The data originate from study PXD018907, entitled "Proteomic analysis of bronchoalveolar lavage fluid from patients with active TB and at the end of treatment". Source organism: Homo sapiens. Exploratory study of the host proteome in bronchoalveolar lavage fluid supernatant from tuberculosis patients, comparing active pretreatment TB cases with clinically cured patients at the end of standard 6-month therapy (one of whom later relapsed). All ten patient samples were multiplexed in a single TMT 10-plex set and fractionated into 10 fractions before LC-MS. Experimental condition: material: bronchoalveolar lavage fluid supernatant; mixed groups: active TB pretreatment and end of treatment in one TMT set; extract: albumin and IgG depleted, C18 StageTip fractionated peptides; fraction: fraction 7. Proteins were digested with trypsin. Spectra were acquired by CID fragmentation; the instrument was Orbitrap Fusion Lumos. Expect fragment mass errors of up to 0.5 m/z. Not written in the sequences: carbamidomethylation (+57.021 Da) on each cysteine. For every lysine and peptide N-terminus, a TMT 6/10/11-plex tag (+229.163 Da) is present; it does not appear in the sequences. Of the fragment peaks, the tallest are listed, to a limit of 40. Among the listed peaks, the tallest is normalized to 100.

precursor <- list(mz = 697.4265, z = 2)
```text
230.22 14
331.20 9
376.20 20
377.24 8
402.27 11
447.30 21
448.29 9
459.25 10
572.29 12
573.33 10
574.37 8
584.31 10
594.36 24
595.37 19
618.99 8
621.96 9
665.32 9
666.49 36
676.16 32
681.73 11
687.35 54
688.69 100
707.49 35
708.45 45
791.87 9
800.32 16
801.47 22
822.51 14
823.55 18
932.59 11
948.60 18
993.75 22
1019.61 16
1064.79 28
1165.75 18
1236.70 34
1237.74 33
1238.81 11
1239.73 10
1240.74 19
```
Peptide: TAGLDIFAK
Certainty: 0.99
Theoretical neutral mass: 1392.8382 Da; Intensity explained: 40%; Species: Homo sapiens; Peptide ends: one end was not made by the enzyme; Stretches of unproven order: none
Assigned peaks:
m/z 376.20: y1
m/z 447.30: y2
m/z 594.36: y3
m/z 707.49: y4
m/z 822.51: y5
m/z 331.20: b1
m/z 402.27: b2
m/z 459.25: b3
m/z 572.29: b4
m/z 687.35: b5
m/z 800.32: b6
m/z 688.69: prec-H2O²⁺